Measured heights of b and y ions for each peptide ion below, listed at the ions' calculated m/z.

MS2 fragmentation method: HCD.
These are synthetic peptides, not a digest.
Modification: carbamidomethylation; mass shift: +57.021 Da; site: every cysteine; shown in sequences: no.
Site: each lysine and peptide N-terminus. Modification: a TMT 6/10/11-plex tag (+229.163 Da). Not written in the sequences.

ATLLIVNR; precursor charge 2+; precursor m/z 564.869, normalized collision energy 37
<peaks>
175.119  34 [y1]
289.162  4 [y2]
301.207  12 [b1]
388.230  5 [y3]
402.255  14 [b2]
501.314  7 [y4]
515.339  40 [b3]
614.398  10 [y5]
628.423  100 [b4]
727.482  11 [y6]
741.507  64 [b5]
828.530  28 [y7]
840.576  19 [b6]
</peaks>

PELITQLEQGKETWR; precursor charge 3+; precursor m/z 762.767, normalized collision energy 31
<peaks>
175.119  75 [y1]
361.198  11 [y2]
456.266  53 [b2]
462.246  42 [y3]
503.288  8 [y6++]
567.317  100 [y7++]
569.350  50 [b3]
591.289  8 [y4]
631.838  11 [y8++]
682.434  56 [b4]
688.380  14 [y9++]
752.409  17 [y10++]
783.481  31 [b5]
802.933  44 [y11++]
848.506  25 [b11++]
859.475  42 [y12++]
911.540  47 [b6]
913.027  64 [b12++]
916.017  64 [y13++]
948.546  8 [y5]
963.551  44 [b13++]
980.539  22 [y14++]
1005.568  19 [y6]
1024.624  17 [b7]
1056.591  89 [b14++]
1133.626  17 [y7]
1153.667  53 [b8]
1262.669  22 [y8]
1375.753  8 [y9]
1604.859  11 [y11]
</peaks>

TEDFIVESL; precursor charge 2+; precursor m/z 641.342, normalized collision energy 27
<peaks>
132.102  15 [y1]
219.134  40 [y2]
348.177  6 [y3]
447.245  3 [y4]
575.287  7 [b3]
722.356  38 [b4]
835.440  100 [b5]
934.508  56 [b6]
1063.551  40 [b7]
1150.583  3 [b8]
</peaks>

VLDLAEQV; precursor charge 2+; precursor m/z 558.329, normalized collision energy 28
<peaks>
118.086  4 [y1]
246.145  21 [y2]
329.239  3 [b1]
375.187  3 [y3]
442.323  3 [b2]
557.350  25 [b3]
670.434  67 [b4]
741.471  100 [b5]
870.513  66 [b6]
998.572  7 [b7]
</peaks>

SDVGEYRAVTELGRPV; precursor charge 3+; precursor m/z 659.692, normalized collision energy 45
<peaks>
215.139  100 [y2]
317.202  16 [b1]
371.240  7 [y3]
428.262  13 [y4]
432.229  94 [b2]
518.767  13 [b7++]
531.298  29 [b3]
541.346  25 [y5]
549.325  2 [y10++]
554.285  4 [b8++]
588.319  48 [b4]
603.819  4 [b9++]
630.857  14 [y11++]
654.343  4 [b10++]
670.388  10 [y6]
717.362  64 [b5]
718.865  26 [b11++]
723.889  10 [y13++]
771.436  22 [y7]
773.423  11 [y14++]
775.407  6 [b12++]
803.917  6 [b13++]
870.504  13 [y8]
880.425  10 [b6]
941.541  16 [y9]
</peaks>

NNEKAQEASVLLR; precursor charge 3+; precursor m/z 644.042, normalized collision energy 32
<peaks>
175.119  99 [y1]
288.203  7 [y2]
401.287  10 [y3]
472.782  100 [b4++]
500.355  7 [y4]
508.300  60 [b5++]
572.330  60 [b6++]
587.388  19 [y5]
636.851  76 [b7++]
658.425  45 [y6]
672.370  44 [b8++]
715.886  66 [b9++]
765.420  31 [b10++]
787.467  33 [y7]
821.962  20 [b11++]
878.504  30 [b12++]
915.526  30 [y8]
986.563  30 [y9]
1015.594  8 [b5]
1343.732  6 [b8]
</peaks>

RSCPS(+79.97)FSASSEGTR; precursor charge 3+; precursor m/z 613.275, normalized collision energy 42
<peaks>
175.119  100 [y1]
193.639  17 [b1++]
237.155  18 [b2++]
276.167  5 [y2]
317.171  33 [b3++]
333.188  67 [y3]
365.697  16 [b4++]
386.271  8 [b1]
462.231  11 [y4]
473.303  23 [b2]
549.263  34 [y5]
633.334  8 [b3]
636.295  67 [y6]
707.332  48 [y7]
794.364  73 [y8]
941.432  15 [y9]
</peaks>

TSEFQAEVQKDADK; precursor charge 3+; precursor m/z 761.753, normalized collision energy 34
<peaks>
331.218  24 [b1]
376.276  100 [y1]
418.250  9 [b2]
491.303  9 [y2]
517.816  11 [y5++]
547.292  21 [b3]
562.340  34 [y3]
581.845  14 [y6++]
631.379  25 [y7++]
677.367  15 [y4]
694.361  10 [b4]
695.901  8 [y8++]
731.419  12 [y9++]
795.449  6 [y10++]
803.946  10 [b10++]
822.419  12 [b5]
861.459  28 [b11++]
868.983  10 [y11++]
893.457  7 [b6]
896.978  4 [b12++]
933.504  3 [y12++]
954.491  29 [b13++]
977.020  11 [y13++]
1022.499  11 [b7]
1034.625  3 [y5]
1121.568  4 [b8]
1249.626  2 [b9]
1261.752  1 [y7]
</peaks>

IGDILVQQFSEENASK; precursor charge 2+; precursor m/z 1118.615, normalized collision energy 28
<peaks>
343.254  20 [b1]
376.276  27 [y1]
463.308  23 [y2]
515.303  100 [b3]
534.345  17 [y3]
628.387  17 [b4]
648.388  35 [y4]
741.471  43 [b5]
840.539  51 [b6]
968.598  21 [b7]
993.505  20 [y7]
1096.656  21 [b8]
1140.573  25 [y8]
1268.632  24 [y9]
1396.691  34 [y10]
1459.799  15 [b11]
1495.759  22 [y11]
1721.927  21 [y13]
</peaks>

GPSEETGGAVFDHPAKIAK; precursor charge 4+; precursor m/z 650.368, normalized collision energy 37
<peaks>
287.192  19 [b1]
376.276  20 [y1]
384.244  4 [b2]
408.273  1 [y7+++]
447.313  29 [y2]
459.331  10 [y4++]
471.276  23 [b3]
494.850  18 [y5++]
543.376  100 [y6++]
552.340  3 [y11+++]
560.397  18 [y3]
600.319  53 [b4]
611.905  16 [y7++]
669.419  4 [y8++]
729.362  32 [b5]
742.953  6 [y9++]
792.487  2 [y10++]
830.409  7 [b6]
887.431  8 [b7]
917.655  3 [y4]
944.452  31 [b8]
988.692  3 [y5]
1015.489  22 [b9]
1085.745  9 [y6]
1114.558  5 [b10]
1261.626  1 [b11]
1376.653  6 [b12]
</peaks>

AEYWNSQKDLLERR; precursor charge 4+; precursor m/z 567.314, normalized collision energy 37
<peaks>
166.114  47 [y2++]
175.119  44 [y1]
287.177  4 [y4++]
301.207  13 [b1]
343.719  100 [y5++]
386.910  1 [y7+++]
401.233  2 [y6++]
430.250  39 [b2]
458.607  7 [y9+++]
460.263  5 [y3]
496.621  5 [y10+++]
558.648  4 [y11+++]
573.347  7 [y4]
579.861  9 [y7++]
593.313  62 [b3]
613.002  7 [y12+++]
643.891  5 [y8++]
656.016  3 [y13+++]
686.431  5 [y5]
687.407  14 [y9++]
698.046  12 [b13+++]
733.396  3 [b8++]
744.428  9 [y10++]
779.393  11 [b4]
790.909  33 [b9++]
801.458  2 [y6]
837.468  2 [y11++]
847.451  2 [b10++]
893.435  4 [b5]
903.993  1 [b11++]
968.514  7 [b12++]
983.521  1 [y13++]
</peaks>

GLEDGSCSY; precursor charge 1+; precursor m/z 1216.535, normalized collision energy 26
<peaks>
287.192  5 [b1]
400.276  9 [b2]
529.318  26 [b3]
644.345  100 [b4]
701.367  10 [b5]
788.399  23 [b6]
948.429  28 [b7]
1035.461  32 [b8]
</peaks>

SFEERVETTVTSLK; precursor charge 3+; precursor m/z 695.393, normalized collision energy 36
<peaks>
317.202  15 [b1]
376.276  66 [y1]
439.732  37 [b5++]
464.271  11 [b2]
489.360  31 [y2]
553.788  48 [b7++]
576.392  50 [y3]
593.313  62 [b3]
604.311  13 [b8++]
654.835  25 [b9++]
677.440  97 [y4]
681.911  29 [y10++]
704.370  24 [b10++]
722.356  17 [b4]
746.433  100 [y11++]
754.893  19 [b11++]
776.508  27 [y5]
798.409  37 [b12++]
810.954  4 [y12++]
854.951  17 [b13++]
877.556  25 [y6]
884.488  18 [y13++]
978.603  30 [y7]
1106.568  3 [b7]
1107.646  13 [y8]
1206.714  12 [y9]
1407.732  4 [b10]
1508.779  3 [b11]
1708.896  3 [b13]
</peaks>